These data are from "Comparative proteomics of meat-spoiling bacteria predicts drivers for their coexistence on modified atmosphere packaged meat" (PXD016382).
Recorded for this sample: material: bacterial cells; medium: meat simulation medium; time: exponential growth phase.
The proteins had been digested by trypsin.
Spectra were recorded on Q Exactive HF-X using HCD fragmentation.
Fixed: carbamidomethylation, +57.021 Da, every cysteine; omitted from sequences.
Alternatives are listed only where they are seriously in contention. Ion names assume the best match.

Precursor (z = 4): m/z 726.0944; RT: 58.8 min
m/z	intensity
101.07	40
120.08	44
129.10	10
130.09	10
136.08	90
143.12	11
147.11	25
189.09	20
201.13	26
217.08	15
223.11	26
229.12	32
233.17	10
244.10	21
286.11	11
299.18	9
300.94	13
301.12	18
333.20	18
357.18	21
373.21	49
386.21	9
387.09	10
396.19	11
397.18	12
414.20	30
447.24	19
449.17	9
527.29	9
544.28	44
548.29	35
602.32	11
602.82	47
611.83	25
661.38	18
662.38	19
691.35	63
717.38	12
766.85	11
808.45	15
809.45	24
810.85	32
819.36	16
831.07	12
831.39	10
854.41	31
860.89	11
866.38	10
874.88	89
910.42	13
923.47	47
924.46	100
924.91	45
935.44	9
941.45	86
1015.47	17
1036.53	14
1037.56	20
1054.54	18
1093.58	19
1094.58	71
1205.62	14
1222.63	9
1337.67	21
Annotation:
147.11  y1 +K
373.21  y3 +PE
544.28  y5 +GN
691.35  y6 +F
854.41  y7 +Y
941.45  y8 +S
1054.54  y9 +L
217.08  b2 +DT
810.85  b14²⁺
874.88  b15²⁺ +Q
129.10  y1-H2O
130.09  y1-NH3
286.11  b3-H2O
449.17  b4-H2O
866.38  b15-NH3²⁺
1015.47  b18-H2O²⁺
189.09  a2
357.18  int IDQ
101.07  imm. Q
120.08  imm. F
136.08  imm. Y
Shortlist:
#1 DTSYLYGHGCHTIDQVLSYFGNPEK (probable)
Modified residues: only the fixed ones
Elemental formula: C129H185N33O42S
Theoretical neutral mass: 2900.3076 Da
Precursor mass error: +14.1 ppm
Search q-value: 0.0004
Source protein: Gfo/Idh/MocA family oxidoreductase (RAK27_04120, A0AAW9JN43)
Protein positions: 167-191
Taxon: Carnobacterium maltaromaticum